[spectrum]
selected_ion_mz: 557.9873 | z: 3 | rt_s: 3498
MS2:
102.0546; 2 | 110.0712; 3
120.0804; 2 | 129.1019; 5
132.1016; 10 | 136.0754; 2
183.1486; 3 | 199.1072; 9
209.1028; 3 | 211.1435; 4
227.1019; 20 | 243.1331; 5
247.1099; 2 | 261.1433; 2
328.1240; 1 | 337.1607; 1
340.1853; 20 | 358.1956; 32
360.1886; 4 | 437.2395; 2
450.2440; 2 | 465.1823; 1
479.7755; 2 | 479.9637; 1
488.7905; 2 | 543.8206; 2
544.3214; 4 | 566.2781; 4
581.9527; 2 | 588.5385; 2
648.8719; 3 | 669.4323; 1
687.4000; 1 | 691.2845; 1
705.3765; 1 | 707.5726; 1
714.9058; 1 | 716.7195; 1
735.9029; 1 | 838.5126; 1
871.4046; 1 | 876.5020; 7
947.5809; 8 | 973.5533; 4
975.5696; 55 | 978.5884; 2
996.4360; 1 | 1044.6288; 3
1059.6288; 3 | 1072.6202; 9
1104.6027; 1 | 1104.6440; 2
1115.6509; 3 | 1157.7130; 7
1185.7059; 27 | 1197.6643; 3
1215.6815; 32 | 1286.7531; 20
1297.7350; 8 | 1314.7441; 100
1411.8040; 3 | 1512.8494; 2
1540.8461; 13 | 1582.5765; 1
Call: HAQLKGLQVPLEPEL [high]
Modified residues: none; Molecular formula: C76H126N20O22; Calculated monoisotopic mass: 1670.9356 Da; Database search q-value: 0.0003; Source protein: TNFAIP3-interacting protein 2 (TNIP2, A6QPQ6); Observed mass: 1670.940 Da; Stretches of unproven order: H1-A2, K5-Q8
Interpreted peaks: immonium E at 102.05; immonium H at 110.07; y1 at 132.10; internal-PL-CO at 183.15; internal-EP-CO at 199.11; b2 at 209.10; internal-PL at 211.14; internal-EP at 227.10; y2-H2O at 243.13; y2 at 261.14; b3 at 337.16; y3-H2O at 340.19; y3 at 358.20; internal-PLEP at 437.24; b4 at 450.24; b9-NH3++ at 479.78; internal-PLEPE at 566.28; b12-H2O++ at 648.87; b8 at 876.50; a9 at 947.58; b9 at 975.57; a10 at 1044.63; b10 at 1072.62; a11 at 1157.71; b11 at 1185.71; a12 at 1286.75; b12 at 1314.74; b13 at 1411.80; a14 at 1512.85; b14 at 1540.85

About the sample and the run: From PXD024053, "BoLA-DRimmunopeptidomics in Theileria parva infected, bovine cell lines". This sample is of Bos taurus origin. The samples were not digested with a protease.